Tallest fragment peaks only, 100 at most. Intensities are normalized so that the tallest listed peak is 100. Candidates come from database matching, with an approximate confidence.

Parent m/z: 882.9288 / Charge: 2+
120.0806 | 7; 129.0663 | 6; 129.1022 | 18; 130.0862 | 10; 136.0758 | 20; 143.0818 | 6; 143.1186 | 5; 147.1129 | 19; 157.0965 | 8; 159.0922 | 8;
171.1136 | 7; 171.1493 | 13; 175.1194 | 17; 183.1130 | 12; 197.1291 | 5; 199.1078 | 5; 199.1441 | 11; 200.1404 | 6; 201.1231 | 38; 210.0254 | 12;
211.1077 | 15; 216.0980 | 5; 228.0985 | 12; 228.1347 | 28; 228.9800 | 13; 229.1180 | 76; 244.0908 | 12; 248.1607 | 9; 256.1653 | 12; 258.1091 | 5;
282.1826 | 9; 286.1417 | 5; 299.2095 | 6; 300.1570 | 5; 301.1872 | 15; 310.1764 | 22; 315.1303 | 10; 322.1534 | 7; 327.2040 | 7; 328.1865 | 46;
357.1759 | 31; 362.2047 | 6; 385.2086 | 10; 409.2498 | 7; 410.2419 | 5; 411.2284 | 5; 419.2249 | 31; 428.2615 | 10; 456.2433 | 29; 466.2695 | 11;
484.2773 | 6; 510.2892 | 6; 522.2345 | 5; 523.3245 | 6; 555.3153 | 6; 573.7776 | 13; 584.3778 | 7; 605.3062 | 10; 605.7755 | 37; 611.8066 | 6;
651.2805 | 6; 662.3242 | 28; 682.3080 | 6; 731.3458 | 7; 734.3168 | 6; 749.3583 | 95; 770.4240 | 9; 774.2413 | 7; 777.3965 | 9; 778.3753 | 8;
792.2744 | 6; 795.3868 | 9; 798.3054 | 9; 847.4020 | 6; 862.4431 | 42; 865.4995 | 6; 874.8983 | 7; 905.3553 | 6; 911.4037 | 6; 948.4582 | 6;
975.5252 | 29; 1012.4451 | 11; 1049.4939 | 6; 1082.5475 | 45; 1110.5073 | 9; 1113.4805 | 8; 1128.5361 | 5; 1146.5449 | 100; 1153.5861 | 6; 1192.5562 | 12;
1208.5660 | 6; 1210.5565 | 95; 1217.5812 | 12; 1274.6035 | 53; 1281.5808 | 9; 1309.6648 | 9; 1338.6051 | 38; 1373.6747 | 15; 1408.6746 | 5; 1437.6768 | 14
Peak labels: [(175.1194, "y1+"), (322.1534, "y2+"), (522.2345, "y4+"), (651.2805, "y5+"), (798.3054, "y6+"), (911.4037, "y7+"), (1012.4451, "y8+"), (1113.4805, "y9+"), (1210.5565, "y10+"), (605.7755, "y10++"), (1281.5808, "y11+"), (1338.6051, "y12+"), (1437.6768, "y13+"), (229.1180, "b2+"), (328.1865, "b3+"), (484.2773, "b5+"), (555.3153, "b6+"), (734.3168, "y6-CH4SO+"), (847.4020, "y7-CH4SO+"), (1049.4939, "y9-CH4SO+"), (1146.5449, "y10-CH4SO+"), (573.7776, "y10-CH4SO++"), (1217.5812, "y11-CH4SO+"), (1274.6035, "y12-CH4SO+"), (1373.6747, "y13-CH4SO+"), (211.1077, "b2-H2O+"), (310.1764, "b3-H2O+"), (409.2498, "b4-H2O+"), (466.2695, "b5-H2O+"), (201.1231, "a2+"), (228.1347, "internal-VGA"), (256.1653, "internal-VVG"), (300.1570, "internal-PTT"), (327.2040, "internal-VVGA")]
Top candidate: EVVVGAPTTLM(ox)EAEM(ox)R (0.99)
Formula: C73H125N19O27S2 | Mass error: -0.2 ppm | Bond coverage: 13 of 15 | Observed mass: 1763.843 Da

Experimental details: Sample details: organism: Metallosphaera javensis; material: whole cells; treatment: none (host monoculture). Proteolytic enzyme: trypsin. Precursors were fragmented using HCD; instrument: Orbitrap Exploris 480.